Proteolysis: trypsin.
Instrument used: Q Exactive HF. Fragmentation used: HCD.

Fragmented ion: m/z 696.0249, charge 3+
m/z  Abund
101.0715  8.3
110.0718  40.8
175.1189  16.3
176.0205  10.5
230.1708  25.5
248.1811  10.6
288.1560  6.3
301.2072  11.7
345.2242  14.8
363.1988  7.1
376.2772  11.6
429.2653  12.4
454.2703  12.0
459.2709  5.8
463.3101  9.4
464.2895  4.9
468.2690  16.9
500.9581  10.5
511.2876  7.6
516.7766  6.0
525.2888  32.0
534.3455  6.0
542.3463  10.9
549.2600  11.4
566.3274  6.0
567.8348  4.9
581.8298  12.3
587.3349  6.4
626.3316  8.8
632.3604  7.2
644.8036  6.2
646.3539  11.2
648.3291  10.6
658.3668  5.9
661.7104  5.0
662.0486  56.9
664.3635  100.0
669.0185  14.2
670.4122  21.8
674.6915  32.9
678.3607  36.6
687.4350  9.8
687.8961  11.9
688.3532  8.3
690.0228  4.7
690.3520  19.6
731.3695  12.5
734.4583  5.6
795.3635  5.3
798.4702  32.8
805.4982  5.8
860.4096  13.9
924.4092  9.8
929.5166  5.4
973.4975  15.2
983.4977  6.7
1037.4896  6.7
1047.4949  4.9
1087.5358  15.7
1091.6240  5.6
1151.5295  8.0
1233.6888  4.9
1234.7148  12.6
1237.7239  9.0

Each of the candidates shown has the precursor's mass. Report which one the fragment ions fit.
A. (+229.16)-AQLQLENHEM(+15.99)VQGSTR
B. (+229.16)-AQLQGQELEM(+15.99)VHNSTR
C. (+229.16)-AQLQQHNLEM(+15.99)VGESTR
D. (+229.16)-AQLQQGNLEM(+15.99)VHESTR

C
b and y ion matches: 6 for A, 7 for B, 18 for C and 8 for D.

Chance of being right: 99%
Peak identities:
| m/z | ion |
|---|---|
| 175.1189 | y1 |
| 363.1988 | y3 |
| 549.2600 | y5 |
| 648.3291 | y6 |
| 795.3635 | y7 |
| 924.4092 | y8 |
| 1037.4896 | y9 |
| 1151.5295 | y10 |
| 644.8036 | y11(2+) |
| 301.2072 | b1 |
| 429.2653 | b2 |
| 542.3463 | b3 |
| 670.4122 | b4 |
| 798.4702 | b5 |
| 468.2690 | b6(2+) |
| 525.2888 | b7(2+) |
| 581.8298 | b8(2+) |
| 646.3539 | b9(2+) |
| 731.3695 | y7-CH4SO |
| 860.4096 | y8-CH4SO |
| 973.4975 | y9-CH4SO |
| 1087.5358 | y10-CH4SO |
| 516.7766 | b7-NH3(2+) |
| 674.6915 | parent-CH4SO(3+) |
| 690.0228 | parent-H2O(3+) |
| 690.3520 | parent-NH3(3+) |
| 101.0715 | imm(Q) |
| 110.0718 | imm(H) |
| 230.1708 | intact tag |
Probable co-eluting peptide: (+229.16)-ASAQASLASK(+229.16), 2+, precursor 696.42. Ions: y1 376.2772, y2 463.3101, y3 534.3455, b4 587.3349, y5 734.4583, y6 805.4982, y9 1091.6240